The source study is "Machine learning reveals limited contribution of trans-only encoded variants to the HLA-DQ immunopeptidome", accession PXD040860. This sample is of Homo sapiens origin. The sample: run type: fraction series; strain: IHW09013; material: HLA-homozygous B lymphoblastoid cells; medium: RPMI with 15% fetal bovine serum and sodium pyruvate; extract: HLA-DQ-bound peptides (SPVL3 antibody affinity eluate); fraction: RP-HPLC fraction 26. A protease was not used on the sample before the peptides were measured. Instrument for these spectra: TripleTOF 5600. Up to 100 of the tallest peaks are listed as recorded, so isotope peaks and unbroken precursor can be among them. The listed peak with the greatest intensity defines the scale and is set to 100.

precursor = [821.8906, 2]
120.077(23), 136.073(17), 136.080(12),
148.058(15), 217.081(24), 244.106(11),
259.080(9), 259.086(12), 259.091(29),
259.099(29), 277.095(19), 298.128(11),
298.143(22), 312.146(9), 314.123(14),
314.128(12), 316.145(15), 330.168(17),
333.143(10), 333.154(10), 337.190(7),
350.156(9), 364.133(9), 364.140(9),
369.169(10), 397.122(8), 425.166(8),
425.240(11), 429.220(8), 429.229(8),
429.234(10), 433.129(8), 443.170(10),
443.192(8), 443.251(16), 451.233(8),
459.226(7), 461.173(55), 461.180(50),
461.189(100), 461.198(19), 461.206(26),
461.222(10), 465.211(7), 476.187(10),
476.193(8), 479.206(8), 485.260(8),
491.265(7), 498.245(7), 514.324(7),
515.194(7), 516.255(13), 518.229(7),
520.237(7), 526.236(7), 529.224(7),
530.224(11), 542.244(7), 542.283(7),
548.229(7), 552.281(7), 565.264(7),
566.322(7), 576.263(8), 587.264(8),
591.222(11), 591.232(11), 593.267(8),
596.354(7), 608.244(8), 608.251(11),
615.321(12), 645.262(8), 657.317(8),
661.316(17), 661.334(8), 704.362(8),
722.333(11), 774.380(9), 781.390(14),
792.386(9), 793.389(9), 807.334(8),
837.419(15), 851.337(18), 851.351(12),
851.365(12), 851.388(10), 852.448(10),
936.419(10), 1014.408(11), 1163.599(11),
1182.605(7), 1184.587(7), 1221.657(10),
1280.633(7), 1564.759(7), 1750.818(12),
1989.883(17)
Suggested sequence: VSEIISYWGFPSEE
Match confidence: 0.98
Chemical formula: C77H107N15O25 | Theoretical neutral mass: 1641.7563 Da | Precursor error: +6.3 ppm | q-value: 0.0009 | From protein: Lysosomal acid lipase/cholesteryl ester hydrolase (LIPA, P38571) | Location: 37-50 | Protein's organism: Homo sapiens | Neutral mass: 1641.767 Da | Residues whose order the peaks leave open: V1-E3, I5-S6, W8-G9
Peak identities: F immonium (120.08); Y immonium (136.07); y_1 (148.06); y_2-H2O (259.09); y_2 (277.10); b_3-H2O (298.14); internal-PSE (314.13); b_3 (316.15); internal-SEI (330.17); y_3 (364.13); b_4 (429.23); y_4-H2O (443.17); internal-SEII (443.25); y_4 (461.19); internal-FPSE (461.20); y_5 (608.25); b_7-H2O (774.38); b_7 (792.39); y_7 (851.35); y_8 (1014.41); b_10 (1182.61)